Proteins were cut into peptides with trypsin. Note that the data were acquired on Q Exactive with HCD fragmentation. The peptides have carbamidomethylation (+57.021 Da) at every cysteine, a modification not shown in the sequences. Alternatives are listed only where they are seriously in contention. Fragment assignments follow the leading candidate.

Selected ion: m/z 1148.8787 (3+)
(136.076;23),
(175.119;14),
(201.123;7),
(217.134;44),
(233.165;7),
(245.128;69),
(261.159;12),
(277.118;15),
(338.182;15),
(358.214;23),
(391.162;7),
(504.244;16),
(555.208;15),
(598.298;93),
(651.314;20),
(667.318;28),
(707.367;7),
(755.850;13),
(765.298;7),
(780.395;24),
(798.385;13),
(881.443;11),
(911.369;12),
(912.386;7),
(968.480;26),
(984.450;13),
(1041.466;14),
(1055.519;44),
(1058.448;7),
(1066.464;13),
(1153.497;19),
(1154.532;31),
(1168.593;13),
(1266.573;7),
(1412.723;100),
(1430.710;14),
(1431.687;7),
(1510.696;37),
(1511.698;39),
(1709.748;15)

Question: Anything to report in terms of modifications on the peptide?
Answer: Yes, record phosphorylation on S24.

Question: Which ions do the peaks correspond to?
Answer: 136.08 = Imm-Y, 175.12 = y1, 201.12 = int. LS, 217.13 = int. PF-28, 233.17 = a2, 245.13 = int. PF, 261.16 = b2, 277.12 = int. FE, 338.18 = y2, 358.21 = int. LPF, 391.16 = int. FDQ, 504.24 = b4, 555.21 = int. FEYD, 598.30 = y4, 651.31 = b5, 667.32 = y5-98, 755.85 = y12^2, 765.30 = y5, 780.40 = y6-98, 798.39 = b6, 881.44 = y7-98, 968.48 = y8-98, 984.45 = b8, 1041.47 = b9, 1055.52 = y9-98, 1066.46 = y8, 1153.50 = y9, 1168.59 = y10-98, 1266.57 = y10, 1412.72 = y12-98, 1510.70 = y12, 1511.70 = y12 isotope

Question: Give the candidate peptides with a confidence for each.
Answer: LFDQFFGEGLFEYDLLPFLSSTIS(+79.97)PYYR
ID confidence: high

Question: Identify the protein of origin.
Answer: Alpha-crystallin A chain (CRYAA, P02489), residues 22 to 49.

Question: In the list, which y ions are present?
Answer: y1, y2, y4, y5, y8, y9, y10 and y12.

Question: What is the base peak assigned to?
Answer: The annotation at m/z 1412.723 is y12-98, which stands for the last 12 residues (PFLSSTISPYYR), charge 1+ after loss of phosphoric acid.